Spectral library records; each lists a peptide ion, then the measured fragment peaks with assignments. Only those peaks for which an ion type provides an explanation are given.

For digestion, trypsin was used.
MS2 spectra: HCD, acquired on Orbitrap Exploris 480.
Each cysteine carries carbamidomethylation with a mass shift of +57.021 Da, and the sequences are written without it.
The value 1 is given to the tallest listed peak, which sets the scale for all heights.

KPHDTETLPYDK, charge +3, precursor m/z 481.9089
110.071: 0.24 H immonium
129.102: 0.39 y1-H2O
130.086: 0.11 y1-NH3
136.076: 0.13 Y immonium
147.113: 0.21 y1
187.144: 0.09 internal TL-CO
215.139: 0.10 internal TL
226.155: 0.09 b2
233.129: 0.17 internal PY-CO
235.120: 0.09 internal PH
253.094: 0.10 internal HD
261.124: 0.09 internal PY
261.632: 0.23 y4 2+
262.141: 0.40 y2
354.670: 0.07 b6 2+
376.151: 0.24 internal PYD
396.188: 0.11 b7-H2O 2+
405.193: 0.10 b7 2+
425.203: 0.27 y3
478.241: 0.05 b4
522.256: 1.00 y4
579.291: 0.06 b5
635.340: 0.07 y5
708.331: 0.13 b6
719.367: 0.15 y6-NH3
736.387: 0.06 y6
791.368: 0.22 b7-H2O
809.379: 0.25 b7
848.409: 0.10 y7-NH3
Probability correct: 0.99

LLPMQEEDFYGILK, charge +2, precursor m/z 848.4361
120.081: 0.09 F immonium
129.102: 0.18 y1-H2O
130.086: 0.12 y1-NH3
136.076: 0.11 Y immonium
147.113: 0.30 y1
199.180: 0.65 a2
201.106: 1.00 internal PM-CO
227.176: 0.22 b2
229.101: 0.59 internal PM
258.108: 0.10 internal QE
260.107: 0.13 internal MQ
260.197: 0.47 y2
357.159: 0.48 internal PMQ
373.281: 0.08 y3
430.302: 0.37 y4
486.201: 0.24 internal PMQE
593.365: 0.29 y5
612.299: 0.23 y10-H2O 2+
615.244: 0.12 internal PMQEE
726.841: 0.13 y12-NH3 2+
730.271: 0.19 internal PMQEED
735.352: 0.78 y12 2+
740.434: 0.30 y6
855.460: 0.32 y7
984.502: 0.39 y8
1095.531: 0.11 y9-H2O
1113.547: 0.71 y9
1223.592: 0.16 y10-H2O
1224.582: 0.48 y10-NH3
1241.604: 0.70 y10
1323.590: 0.07 b11
1372.645: 0.42 y11
1469.697: 0.37 y12
Probability correct: 0.99